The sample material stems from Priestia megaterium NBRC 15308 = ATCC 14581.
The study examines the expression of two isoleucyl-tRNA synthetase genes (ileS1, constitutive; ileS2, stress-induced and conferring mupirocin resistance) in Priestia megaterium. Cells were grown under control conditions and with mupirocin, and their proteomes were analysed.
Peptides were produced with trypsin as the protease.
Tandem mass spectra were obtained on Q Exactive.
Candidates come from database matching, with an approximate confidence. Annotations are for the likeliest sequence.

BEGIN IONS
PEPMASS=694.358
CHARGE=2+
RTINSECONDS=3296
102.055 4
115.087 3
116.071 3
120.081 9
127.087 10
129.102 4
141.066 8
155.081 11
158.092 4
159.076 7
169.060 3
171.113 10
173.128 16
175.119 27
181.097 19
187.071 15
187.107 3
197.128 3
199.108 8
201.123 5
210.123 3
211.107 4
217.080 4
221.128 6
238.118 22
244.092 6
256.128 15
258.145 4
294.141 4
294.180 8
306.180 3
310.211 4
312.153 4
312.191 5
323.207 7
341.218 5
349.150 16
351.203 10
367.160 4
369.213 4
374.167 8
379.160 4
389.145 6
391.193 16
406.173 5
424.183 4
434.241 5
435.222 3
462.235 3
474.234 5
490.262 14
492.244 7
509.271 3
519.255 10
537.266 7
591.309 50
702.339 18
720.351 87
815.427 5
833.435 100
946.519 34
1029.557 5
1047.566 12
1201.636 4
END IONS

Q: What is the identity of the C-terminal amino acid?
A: The residue is arginine (R).

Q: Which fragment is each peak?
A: y1 at 175.119, y3 at 391.193, y4 at 490.262, y5 at 591.309, y6 at 720.351, y7 at 833.435, y8 at 946.519, y9 at 1047.566, y11 at 1201.636, b2 at 187.071, b3 at 244.092, y1-NH3 at 158.092, y3-NH3 at 374.167, y6-H2O at 702.339, y7-H2O at 815.427, y9-H2O at 1029.557, b2-H2O at 169.060, b5-H2O at 424.183, b6-H2O at 537.266, a2 at 159.076, internal-GP-CO at 127.087, internal-GP at 155.081, internal-PT-CO at 171.113, internal-TV-CO at 173.128, internal-PT-H2O at 181.097, internal-VS at 187.107, internal-PT at 199.108, internal-TV at 201.123, internal-SE at 217.080, internal-GPT-H2O at 238.118, internal-GPT at 256.128, internal-PTL-H2O at 294.180, internal-PTL at 312.191, internal-GPTL at 369.213, immonium E at 102.055

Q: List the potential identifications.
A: GEGPTLIETVSER
Match probability: 99%
Runners-up: n/a

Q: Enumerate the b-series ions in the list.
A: b2 and b3.

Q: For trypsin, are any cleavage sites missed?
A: No missed cleavages.